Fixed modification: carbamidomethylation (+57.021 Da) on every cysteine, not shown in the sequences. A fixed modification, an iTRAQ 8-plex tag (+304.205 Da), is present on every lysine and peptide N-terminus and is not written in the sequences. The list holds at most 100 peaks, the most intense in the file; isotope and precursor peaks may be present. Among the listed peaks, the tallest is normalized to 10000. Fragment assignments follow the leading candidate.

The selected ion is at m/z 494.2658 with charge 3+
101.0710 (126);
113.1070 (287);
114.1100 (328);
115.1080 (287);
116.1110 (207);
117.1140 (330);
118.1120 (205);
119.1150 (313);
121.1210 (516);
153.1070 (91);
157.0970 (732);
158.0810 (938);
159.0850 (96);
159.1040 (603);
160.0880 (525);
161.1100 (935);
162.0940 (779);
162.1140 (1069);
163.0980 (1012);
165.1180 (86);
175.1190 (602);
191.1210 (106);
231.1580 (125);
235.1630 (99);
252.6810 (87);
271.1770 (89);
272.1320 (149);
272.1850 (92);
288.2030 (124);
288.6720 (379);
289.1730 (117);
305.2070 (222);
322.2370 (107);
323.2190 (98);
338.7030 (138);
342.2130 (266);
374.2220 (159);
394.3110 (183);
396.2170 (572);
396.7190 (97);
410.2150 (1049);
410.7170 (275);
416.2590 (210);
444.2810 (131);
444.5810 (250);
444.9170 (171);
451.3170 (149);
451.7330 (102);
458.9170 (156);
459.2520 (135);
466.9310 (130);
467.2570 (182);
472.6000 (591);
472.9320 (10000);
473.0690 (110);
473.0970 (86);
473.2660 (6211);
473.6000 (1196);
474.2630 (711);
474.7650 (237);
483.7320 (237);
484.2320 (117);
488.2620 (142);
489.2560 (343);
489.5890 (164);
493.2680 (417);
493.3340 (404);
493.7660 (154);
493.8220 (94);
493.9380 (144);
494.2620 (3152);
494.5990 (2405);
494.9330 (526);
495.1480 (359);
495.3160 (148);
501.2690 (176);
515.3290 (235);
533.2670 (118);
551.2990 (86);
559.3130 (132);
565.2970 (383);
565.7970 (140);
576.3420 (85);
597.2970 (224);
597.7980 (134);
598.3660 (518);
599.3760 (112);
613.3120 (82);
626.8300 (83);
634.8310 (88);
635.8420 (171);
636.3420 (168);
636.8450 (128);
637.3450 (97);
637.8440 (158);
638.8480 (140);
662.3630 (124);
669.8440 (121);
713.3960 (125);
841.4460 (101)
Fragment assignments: 175.1190 y1+, 288.2030 y2+, 416.2590 y3+, 515.3290 y4+, 662.3630 y5+, 231.1580 b1++, 576.3420 b2+, 288.6720 b2++, 410.2150 b4++, 483.7320 b5++, 533.2670 b6++, 597.2970 b7++, 271.1770 y2-NH3+, 598.3660 y5-CH4SO+, 713.3960 y6-CH4SO+, 841.4460 y7-CH4SO+, 559.3130 b2-NH3+, 472.9320 p-CH4SO+++, 488.2620 p-H2O+++, 494.2620 p+++, 101.0710 Imm-Q, 113.1070 reporter ion, 114.1100 reporter ion, 115.1080 reporter ion, 116.1110 reporter ion, 117.1140 reporter ion, 118.1120 reporter ion, 119.1150 reporter ion, 121.1210 reporter ion, 289.1730 b2++ 13C, 410.7170 b4++ 13C, 473.2660 p-CH4SO+++ 13C, 473.6000 p-CH4SO+++ 13C2, 484.2320 b5++ 13C, 494.5990 p+++ 13C, 494.9330 p+++ 13C2, 597.7980 b7++ 13C
Putative peptide: RDQDM[Oxidation]VQIR
Probability correct: 90%
PTMs: oxidation on M5; Molecular formula: C53[13C]7H105N20[15N]O20S; Precursor error: -1.0 ppm; Bond coverage: 7 of 8; From protein: ABC transporter domain-containing protein (PTTT1_LOCUS1340, A0A8J9X2D8); Position in protein: 59-67

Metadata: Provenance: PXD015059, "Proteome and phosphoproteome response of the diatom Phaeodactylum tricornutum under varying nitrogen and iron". Source species: Phaeodactylum tricornutum. Recorded for this sample: material: cells. Proteins were digested with trypsin. Source instrument: LTQ Orbitrap Velos.